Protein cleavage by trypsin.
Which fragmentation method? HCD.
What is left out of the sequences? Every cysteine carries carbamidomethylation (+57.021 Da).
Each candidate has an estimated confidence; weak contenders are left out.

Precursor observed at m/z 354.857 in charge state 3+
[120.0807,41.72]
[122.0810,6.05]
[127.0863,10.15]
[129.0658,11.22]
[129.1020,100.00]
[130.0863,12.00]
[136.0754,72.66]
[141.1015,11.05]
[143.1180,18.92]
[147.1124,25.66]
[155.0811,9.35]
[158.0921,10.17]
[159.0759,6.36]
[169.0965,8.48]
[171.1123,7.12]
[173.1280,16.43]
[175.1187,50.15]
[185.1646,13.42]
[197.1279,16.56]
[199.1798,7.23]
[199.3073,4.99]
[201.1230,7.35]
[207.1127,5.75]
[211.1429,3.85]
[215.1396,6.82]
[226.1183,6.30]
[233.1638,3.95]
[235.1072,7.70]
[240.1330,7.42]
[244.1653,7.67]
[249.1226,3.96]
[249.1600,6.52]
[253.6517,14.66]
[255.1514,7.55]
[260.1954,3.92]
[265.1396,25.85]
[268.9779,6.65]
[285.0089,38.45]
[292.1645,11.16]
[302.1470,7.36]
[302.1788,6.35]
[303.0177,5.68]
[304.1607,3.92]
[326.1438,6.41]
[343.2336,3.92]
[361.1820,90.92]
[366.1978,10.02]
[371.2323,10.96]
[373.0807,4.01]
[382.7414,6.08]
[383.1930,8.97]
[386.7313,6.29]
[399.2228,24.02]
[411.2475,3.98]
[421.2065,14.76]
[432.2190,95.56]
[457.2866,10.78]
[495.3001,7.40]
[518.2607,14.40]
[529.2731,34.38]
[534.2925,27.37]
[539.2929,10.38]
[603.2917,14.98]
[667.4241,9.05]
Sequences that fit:
#1 YKELPAGER: almost certain, 99%
Modified residues: none | Theoretical neutral mass: 1061.5506 Da | Cleavages seen: 7 of 8 | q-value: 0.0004 | Measured neutral mass: 1061.549 Da | Order not fixed by the main ion series: Y1-K2
Peak identities: 175.1187 -> y1 | 304.1607 -> y2 | 361.1820 -> y3 | 432.2190 -> y4 | 529.2731 -> y5 | 265.1396 -> y5(2+) | 292.1645 -> b2 | 421.2065 -> b3 | 534.2925 -> b4 | 158.0921 -> y1-NH3 | 129.0658 -> int. AG | 141.1015 -> int. PA-CO | 169.0965 -> int. PA | 211.1429 -> int. LP | 226.1183 -> int. PAG | 136.0754 -> Y immonium